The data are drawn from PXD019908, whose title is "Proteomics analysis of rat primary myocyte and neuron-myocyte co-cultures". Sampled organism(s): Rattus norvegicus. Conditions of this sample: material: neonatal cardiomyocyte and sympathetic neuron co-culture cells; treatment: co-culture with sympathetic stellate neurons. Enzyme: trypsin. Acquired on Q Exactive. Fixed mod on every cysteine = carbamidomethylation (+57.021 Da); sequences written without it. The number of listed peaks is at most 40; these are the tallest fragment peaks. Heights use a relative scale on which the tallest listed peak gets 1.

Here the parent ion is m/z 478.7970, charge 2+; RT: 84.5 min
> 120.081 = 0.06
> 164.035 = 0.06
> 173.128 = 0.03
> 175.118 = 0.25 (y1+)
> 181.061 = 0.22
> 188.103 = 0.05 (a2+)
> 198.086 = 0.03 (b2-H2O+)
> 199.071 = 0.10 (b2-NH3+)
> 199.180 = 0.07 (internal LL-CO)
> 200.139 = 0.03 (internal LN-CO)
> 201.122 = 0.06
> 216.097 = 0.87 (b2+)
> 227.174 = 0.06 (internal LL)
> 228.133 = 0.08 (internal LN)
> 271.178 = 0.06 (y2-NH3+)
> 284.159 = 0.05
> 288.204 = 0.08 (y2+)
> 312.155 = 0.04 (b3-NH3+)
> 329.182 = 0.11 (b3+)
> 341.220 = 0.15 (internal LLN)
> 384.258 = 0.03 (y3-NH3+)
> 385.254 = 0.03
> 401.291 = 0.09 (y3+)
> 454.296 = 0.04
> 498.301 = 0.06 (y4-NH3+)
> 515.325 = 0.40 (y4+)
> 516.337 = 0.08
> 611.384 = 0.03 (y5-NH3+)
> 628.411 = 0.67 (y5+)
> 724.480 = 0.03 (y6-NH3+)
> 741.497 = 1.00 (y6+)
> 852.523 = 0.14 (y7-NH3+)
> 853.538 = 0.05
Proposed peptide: SQLLNLIR
Estimated confidence: very high, 99%
PTMs: none; Calculated monoisotopic mass: 955.5815 Da; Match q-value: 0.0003; Measured neutral mass: 955.579 Da; Residues the ladder does not order: S1-Q2